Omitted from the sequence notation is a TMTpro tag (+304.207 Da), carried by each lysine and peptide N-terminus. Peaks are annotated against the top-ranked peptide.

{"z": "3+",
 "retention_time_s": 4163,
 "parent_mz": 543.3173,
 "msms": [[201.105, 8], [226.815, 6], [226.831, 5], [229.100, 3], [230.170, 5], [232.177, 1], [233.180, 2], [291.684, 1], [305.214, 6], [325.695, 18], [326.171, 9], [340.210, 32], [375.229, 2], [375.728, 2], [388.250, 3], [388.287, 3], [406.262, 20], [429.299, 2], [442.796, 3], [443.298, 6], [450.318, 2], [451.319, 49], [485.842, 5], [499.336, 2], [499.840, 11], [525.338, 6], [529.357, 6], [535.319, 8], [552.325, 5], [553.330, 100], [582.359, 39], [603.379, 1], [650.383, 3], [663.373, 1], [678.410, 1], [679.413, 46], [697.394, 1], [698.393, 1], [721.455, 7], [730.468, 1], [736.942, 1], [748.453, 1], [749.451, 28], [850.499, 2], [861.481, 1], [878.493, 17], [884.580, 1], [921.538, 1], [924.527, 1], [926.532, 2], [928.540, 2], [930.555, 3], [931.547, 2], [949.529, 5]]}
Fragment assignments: {"451.319": "y1 +K", "582.359": "y2 +M", "291.684": "y2²⁺", "679.413": "y3 +P", "340.210": "y3²⁺", "375.728": "y4²⁺ +A", "406.262": "b1 +T", "553.330": "b2 +F", "650.383": "b3 +P", "749.451": "b4 +V", "878.493": "b5 +E", "949.529": "b6 +A", "861.481": "y5-H2O", "535.319": "b2-H2O", "525.338": "a2", "721.455": "a4", "850.499": "a5", "921.538": "a6", "201.105": "PM-CO internal", "229.100": "PM internal", "326.171": "PVE internal", "305.214": "intact tag"}
Best candidate: TFPVEAPMK
P(correct): 0.99
Mods: only the fixed ones | Molecular formula: C63[13C]14H124N12[15N]4O19S | Monoisotopic mass: 1626.9300 Da | Precursor mass error: +0.0 ppm | Matched intensity: 78% | Cleavages seen: 8 of 8 | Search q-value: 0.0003 | Organism: Bdellovibrio bacteriovorus | Order not fixed by the main ion series: none

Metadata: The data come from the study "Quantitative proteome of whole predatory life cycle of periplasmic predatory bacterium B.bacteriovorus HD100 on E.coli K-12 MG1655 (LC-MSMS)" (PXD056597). Origin (species): Bdellovibrio bacteriovorus HD100. Recorded for this sample: strain: HD100 and K-12 MG1655; material: cell pellet; genotype: wild type; medium: Ca/HEPES buffer. For digestion, trypsin was used. Spectra were acquired on Orbitrap Fusion Lumos.